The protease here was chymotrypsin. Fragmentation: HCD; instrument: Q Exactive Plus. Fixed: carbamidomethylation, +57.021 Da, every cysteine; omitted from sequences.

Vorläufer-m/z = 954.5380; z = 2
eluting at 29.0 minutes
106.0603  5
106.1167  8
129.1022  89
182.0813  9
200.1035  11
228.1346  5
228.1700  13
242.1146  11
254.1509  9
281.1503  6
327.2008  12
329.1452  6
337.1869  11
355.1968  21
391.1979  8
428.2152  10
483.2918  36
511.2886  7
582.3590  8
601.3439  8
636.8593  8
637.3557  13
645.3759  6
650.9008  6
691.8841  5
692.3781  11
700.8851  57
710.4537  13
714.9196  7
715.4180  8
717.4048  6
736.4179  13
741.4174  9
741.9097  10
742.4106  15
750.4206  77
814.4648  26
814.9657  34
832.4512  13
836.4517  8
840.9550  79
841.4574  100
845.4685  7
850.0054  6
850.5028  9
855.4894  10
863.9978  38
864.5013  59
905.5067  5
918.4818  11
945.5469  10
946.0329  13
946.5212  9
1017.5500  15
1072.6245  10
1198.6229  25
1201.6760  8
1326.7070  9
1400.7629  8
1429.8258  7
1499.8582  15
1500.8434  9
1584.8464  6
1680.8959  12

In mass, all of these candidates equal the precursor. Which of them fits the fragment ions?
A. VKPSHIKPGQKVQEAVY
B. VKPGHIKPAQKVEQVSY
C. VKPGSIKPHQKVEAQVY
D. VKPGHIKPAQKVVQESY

Answer C: VKPGSIKPHQKVEAQVY.

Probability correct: 99%
Fragment ions: 182.08 is y1, 228.17 is b2, 242.11 is internal-PGS, 281.15 is y2, 329.15 is internal-EAQ, 355.20 is internal-PGSI, 391.20 is y3-H2O, 428.22 is internal-VEAQ, 483.29 is internal-PGSIK, 582.36 is b6, 710.45 is b7, 714.92 is b13++, 715.42 is b13++ 13C, 814.46 is b15++, 814.97 is b15++ 13C, 832.45 is y15-NH3++, 836.45 is y7, 840.96 is y15++, 841.46 is y15++ 13C, 855.49 is b16-NH3++, 864.00 is b16++, 864.50 is b16++ 13C, 946.03 is precursor-NH3++, 1072.62 is b10, 1198.62 is y10, 1326.71 is y11, 1499.86 is b14, 1680.90 is y15